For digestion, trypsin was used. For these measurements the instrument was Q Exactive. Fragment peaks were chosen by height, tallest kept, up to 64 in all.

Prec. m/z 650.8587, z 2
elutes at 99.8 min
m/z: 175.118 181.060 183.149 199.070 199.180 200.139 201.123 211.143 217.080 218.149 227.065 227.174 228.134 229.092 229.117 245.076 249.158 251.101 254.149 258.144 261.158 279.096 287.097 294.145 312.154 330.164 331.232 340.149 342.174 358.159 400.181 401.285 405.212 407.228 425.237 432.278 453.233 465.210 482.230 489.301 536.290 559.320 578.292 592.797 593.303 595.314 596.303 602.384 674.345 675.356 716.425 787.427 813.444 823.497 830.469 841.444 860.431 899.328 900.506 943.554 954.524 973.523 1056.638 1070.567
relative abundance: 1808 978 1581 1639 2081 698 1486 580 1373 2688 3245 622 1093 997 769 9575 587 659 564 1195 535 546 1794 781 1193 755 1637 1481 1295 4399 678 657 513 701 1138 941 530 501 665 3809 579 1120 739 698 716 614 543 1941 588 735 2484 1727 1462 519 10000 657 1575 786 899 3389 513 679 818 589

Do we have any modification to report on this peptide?
None.

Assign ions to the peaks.
218.149 -> y2 +AK | 331.232 -> y3 +L | 432.278 -> y4 +T | 489.301 -> y5 +G | 602.384 -> y6 +L | 716.425 -> y7 +N | 830.469 -> y8 +N | 943.554 -> y9 +I | 1056.638 -> y10 +L | 245.076 -> b2 +ED | 358.159 -> b3 +L | 200.139 -> y2-H2O | 201.123 -> y2-NH3 | 813.444 -> y8-NH3 | 407.228 -> y8-NH3 2+ | 227.065 -> b2-H2O | 340.149 -> b3-H2O | 453.233 -> b4-H2O | 217.080 -> a2 | 330.164 -> a3 | 199.180 -> int(LI-CO) | 227.174 -> int(LI) | 228.134 -> int(IN) | 229.092 -> int(NN) | 229.117 -> int(DL) | 342.174 -> int(INN)

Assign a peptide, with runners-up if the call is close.
EDLINNLGTLAK [99%]